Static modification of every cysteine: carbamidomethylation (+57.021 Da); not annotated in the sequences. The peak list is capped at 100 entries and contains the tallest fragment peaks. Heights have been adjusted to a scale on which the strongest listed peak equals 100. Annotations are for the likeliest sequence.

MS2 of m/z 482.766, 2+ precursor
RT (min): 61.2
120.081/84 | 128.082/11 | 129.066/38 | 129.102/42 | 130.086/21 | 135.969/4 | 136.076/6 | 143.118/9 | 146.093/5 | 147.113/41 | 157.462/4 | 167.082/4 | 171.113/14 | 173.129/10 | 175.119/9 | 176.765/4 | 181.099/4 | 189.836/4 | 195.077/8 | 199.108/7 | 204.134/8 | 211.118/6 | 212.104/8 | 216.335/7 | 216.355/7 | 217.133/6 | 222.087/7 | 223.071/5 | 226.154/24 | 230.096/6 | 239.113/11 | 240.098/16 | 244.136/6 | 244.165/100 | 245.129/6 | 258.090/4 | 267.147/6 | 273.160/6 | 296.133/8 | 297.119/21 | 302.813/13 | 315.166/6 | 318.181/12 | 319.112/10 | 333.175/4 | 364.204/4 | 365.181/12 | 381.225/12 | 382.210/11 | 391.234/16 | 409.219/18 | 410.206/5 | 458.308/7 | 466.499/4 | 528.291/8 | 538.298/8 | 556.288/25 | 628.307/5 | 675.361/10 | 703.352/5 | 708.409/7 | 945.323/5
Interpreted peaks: [(147.113, "y1 +K"), (244.165, "y2 +P"), (391.234, "y3 +F"), (538.298, "y4 +F"), (708.409, "y6 +GL"), (129.102, "y1-H2O"), (130.086, "y1-NH3"), (226.154, "y2-H2O"), (239.113, "b2-H2O"), (240.098, "b2-NH3"), (296.133, "b3-H2O"), (297.119, "b3-NH3"), (409.219, "b4-H2O"), (410.206, "b4-NH3"), (556.288, "b5-H2O"), (703.352, "b6-H2O"), (143.118, "internal GL-CO"), (171.113, "internal GL"), (217.133, "internal FP-CO"), (245.129, "internal FP"), (318.181, "internal GLF"), (120.081, "immonium F")]
First choice: QQGLFFPK (prob. 99%)
Formula: C47H69N11O11 | Monoisotopic mass: 963.5178 Da | From protein: Threonine synthase (thrC, B4F2U9) | Residues: 26-33 | Organism: Proteus mirabilis

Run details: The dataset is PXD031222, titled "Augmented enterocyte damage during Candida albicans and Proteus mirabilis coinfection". Organisms in this study: Candida albicans and Proteus mirabilis HI4320. The sample: strain: HI4320; medium: KBM cell culture medium; treatment: none (unconditioned medium); time: 5 h. The peptides come from proteins digested with trypsin. Tandem mass spectra were obtained on Q Exactive HF.